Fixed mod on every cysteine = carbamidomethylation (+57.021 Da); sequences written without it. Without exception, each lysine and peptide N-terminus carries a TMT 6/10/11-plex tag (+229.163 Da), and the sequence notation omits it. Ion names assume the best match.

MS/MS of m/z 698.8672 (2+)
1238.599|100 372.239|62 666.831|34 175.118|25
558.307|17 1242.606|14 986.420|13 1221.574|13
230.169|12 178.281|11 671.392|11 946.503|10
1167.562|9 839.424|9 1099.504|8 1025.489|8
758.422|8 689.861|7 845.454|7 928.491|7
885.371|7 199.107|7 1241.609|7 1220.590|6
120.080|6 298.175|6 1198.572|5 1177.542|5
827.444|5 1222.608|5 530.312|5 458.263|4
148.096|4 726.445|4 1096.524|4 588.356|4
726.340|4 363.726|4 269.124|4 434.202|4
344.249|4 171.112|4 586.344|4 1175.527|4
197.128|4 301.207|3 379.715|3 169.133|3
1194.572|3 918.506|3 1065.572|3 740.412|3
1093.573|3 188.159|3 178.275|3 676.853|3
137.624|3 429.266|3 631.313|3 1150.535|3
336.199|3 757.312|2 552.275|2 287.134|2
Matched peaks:
175.118	y1
552.275	y4
726.340	y6
839.424	y7
1025.489	y9
1096.524	y10
301.207	b1
372.239	b2
429.266	b3
558.307	b4
671.392	b5
758.422	b6
845.454	b7
946.503	b8
1093.573	b9
1222.608	b10
287.134	y2-NH3
434.202	y3-NH3
740.412	b6-H2O
827.444	b7-H2O
928.491	b8-H2O
344.249	a2
530.312	a4
918.506	a8
1065.572	a9
689.861	precursor-H2O++
120.080	immonium F
230.169	cleaved tag
Peptide matches: {"AAGEISSTFER": "99%"}
Mods: only the fixed ones; Share of listed intensity explained: 44%; Bonds covered: 10 of 10; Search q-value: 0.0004; Observed mass: 1395.720 Da; Termini: one end was not made by the enzyme

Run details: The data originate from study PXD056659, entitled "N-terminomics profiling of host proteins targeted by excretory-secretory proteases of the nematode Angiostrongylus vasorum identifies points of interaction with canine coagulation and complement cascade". Species listed for the study: Canis lupus familiaris and Angiostrongylus vasorum. ProteoMiner enrichment, reduction/alkylation, TMT10plex N-terminal labelling, pooling, trypsin digestion, HPG-ALD polymer negative selection (TAILS), C18 cleanup; nanoLC C18 Orbitrap Fusion Lumos DDA, HCD, positive mode. Sample conditions: material: plasma (citrate); health: healthy; tmt channels: Angiostrongylus vasorum ESP-treated and PBS control, 5 dogs each; extract: post-polymer N-terminal peptides (TAILS). Proteins were digested with trypsin. Note that the data were acquired on Orbitrap Fusion Lumos with HCD fragmentation.